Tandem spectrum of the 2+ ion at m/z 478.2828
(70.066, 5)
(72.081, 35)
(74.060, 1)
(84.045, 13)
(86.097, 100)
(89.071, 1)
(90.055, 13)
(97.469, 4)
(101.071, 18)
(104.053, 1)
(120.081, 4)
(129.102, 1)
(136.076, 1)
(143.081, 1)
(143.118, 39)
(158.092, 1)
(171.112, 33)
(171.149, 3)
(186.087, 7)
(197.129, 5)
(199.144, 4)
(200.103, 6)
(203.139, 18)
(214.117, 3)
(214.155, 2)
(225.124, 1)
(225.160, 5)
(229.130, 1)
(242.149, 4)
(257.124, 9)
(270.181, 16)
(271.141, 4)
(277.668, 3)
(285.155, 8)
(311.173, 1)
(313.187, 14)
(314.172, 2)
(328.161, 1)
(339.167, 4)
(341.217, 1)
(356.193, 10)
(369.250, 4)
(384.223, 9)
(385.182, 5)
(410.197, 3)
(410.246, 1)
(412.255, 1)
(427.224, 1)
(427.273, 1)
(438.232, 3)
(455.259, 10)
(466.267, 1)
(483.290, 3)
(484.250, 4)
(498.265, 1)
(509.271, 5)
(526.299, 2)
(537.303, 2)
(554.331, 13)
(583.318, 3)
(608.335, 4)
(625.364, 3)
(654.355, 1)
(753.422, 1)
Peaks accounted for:
m/z 72.081: imm V
m/z 84.045: imm Q-17
m/z 86.097: imm L/I
m/z 90.055: y1
m/z 101.071: imm Q
m/z 143.081: AA internal
m/z 143.118: a2
m/z 158.092: NA-28 internal
m/z 171.112: b2
m/z 171.149: VV-28 internal
m/z 186.087: NA internal
m/z 199.144: VV internal
m/z 200.103: AQ internal
m/z 203.139: y2
m/z 214.117: VN internal
m/z 214.155: QL-28 internal
m/z 242.149: QL internal
m/z 257.124: NAA internal
m/z 270.181: b3
m/z 271.141: AAQ internal
m/z 285.155: VNA internal
m/z 313.187: y3-18
m/z 314.172: y3-17
m/z 356.193: VNAA internal
m/z 369.250: b4
m/z 384.223: y4-18
m/z 385.182: NAAQ internal
m/z 412.255: VVVN internal
m/z 466.267: b5-17
m/z 483.290: b5
m/z 537.303: b6-17
m/z 554.331: b6
m/z 608.335: b7-17
m/z 625.364: b7
m/z 753.422: b8
Best match: AVVVNAAQLA (prob. 99%)
PTMs: none
Molecular formula: C42H74N12O13
Theoretical neutral mass: 954.5498 Da
Mass error: +1.3 ppm
Share of listed intensity explained: 84%
Cleavages seen: 8 of 9
Organism: Mus musculus
Neutral mass: 954.551 Da
Residues whose order the peaks leave open: A1-V2

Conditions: The sample derives from Mus musculus. The sample: genotype: wild type. Proteolysis: trypsin. Fragmentation was carried out by HCD, with Q Exactive Plus as the instrument.